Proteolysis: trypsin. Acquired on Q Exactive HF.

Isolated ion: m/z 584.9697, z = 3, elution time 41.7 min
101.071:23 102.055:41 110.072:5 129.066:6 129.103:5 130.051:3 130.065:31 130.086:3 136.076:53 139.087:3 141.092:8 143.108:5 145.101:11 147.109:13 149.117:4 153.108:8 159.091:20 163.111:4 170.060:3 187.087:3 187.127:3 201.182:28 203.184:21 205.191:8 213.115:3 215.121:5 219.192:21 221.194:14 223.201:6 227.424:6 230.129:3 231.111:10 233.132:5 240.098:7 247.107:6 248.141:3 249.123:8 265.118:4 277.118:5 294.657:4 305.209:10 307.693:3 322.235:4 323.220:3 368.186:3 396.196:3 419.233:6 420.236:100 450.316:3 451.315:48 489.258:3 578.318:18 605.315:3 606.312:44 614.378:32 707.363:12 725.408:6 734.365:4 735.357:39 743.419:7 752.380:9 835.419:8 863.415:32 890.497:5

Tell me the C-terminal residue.
K (lysine).

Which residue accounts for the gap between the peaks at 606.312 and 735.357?
The step is 129.045; glutamate (E) has residue mass 129.043 and matches it.

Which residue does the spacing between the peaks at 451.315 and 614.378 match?
That is a gap of 163.063, so it matches tyrosine (Y) (residue mass 163.063).

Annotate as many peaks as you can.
{"451.32": "y1 +K[iTRAQ8plex]", "614.38": "y2 +Y", "307.69": "y2^2", "743.42": "y3 +E", "890.50": "y4 +F", "420.24": "b1 +[iTRAQ8plex]-D", "606.31": "b2 +W", "735.36": "b3 +E", "863.42": "b4 +Q", "725.41": "y3-H2O", "578.32": "a2", "707.36": "a3", "835.42": "a4", "249.12": "int. FE-CO", "277.12": "int. FE", "101.07": "immonium Q", "102.06": "immonium E", "136.08": "immonium Y", "159.09": "immonium W", "305.21": "intact tag"}

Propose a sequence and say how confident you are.
1. [iTRAQ8plex]-DWEQFEYK[iTRAQ8plex] | secure, 99%

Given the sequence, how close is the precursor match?
By calculation the m/z is 584.9733, which means an error of -6.1 ppm.

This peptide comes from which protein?
Nuclear mitotic apparatus protein 1 (NUMA1, A0A452DV52), residues 115 to 122; number of other genes with the same peptide: 6.